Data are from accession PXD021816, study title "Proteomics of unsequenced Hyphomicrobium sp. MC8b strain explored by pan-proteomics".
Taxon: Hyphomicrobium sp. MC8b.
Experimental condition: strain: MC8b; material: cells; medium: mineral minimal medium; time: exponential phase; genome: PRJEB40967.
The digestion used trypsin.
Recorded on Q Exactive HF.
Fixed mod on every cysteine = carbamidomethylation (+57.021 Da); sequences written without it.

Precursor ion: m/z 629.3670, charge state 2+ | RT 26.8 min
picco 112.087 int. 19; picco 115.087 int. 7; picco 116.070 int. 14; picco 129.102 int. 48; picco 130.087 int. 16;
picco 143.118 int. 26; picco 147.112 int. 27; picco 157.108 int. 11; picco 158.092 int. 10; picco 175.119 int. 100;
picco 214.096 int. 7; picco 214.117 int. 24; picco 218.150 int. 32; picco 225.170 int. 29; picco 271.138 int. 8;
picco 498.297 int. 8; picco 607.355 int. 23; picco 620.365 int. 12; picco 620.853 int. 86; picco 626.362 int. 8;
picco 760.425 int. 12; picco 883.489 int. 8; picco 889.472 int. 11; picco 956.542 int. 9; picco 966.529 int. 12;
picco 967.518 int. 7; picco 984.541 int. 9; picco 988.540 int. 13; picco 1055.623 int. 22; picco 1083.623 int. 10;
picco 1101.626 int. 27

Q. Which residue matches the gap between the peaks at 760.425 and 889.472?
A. The spacing of 129.047 matches glutamate (E), whose residue mass is 129.043.

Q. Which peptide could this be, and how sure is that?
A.
  RLVEQVTGTVR 99%

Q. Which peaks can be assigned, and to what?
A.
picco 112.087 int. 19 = imm(R-17); picco 115.087 int. 7 = ?; picco 116.070 int. 14 = ?; picco 129.102 int. 48 = ?; picco 130.087 int. 16 = ?;
picco 143.118 int. 26 = ?; picco 147.112 int. 27 = ?; picco 157.108 int. 11 = y1-18; picco 158.092 int. 10 = y1-17; picco 175.119 int. 100 = y1;
picco 214.096 int. 7 = ?; picco 214.117 int. 24 = ?; picco 218.150 int. 32 = ?; picco 225.170 int. 29 = ?; picco 271.138 int. 8 = ?;
picco 498.297 int. 8 = b4; picco 607.355 int. 23 = ?; picco 620.365 int. 12 = parent-18(2+); picco 620.853 int. 86 = parent-17(2+); picco 626.362 int. 8 = b5;
picco 760.425 int. 12 = y7; picco 883.489 int. 8 = b8; picco 889.472 int. 11 = y8; picco 956.542 int. 9 = ?; picco 966.529 int. 12 = b9-18;
picco 967.518 int. 7 = b9-17; picco 984.541 int. 9 = b9; picco 988.540 int. 13 = y9; picco 1055.623 int. 22 = a10; picco 1083.623 int. 10 = b10;
picco 1101.626 int. 27 = y10

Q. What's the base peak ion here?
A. The peak at m/z 175.119 comes from y1, that is, the last residue (R), charge 1+.

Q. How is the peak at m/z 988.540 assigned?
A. The peak at m/z 988.540 is assigned to y9, which represents the last 9 residues (VEQVTGTVR), charge 1+.

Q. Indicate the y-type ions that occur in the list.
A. y1, y7, y8, y9 and y10.

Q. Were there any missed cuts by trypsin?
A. Cleavage was missed after R1, for a total of 1.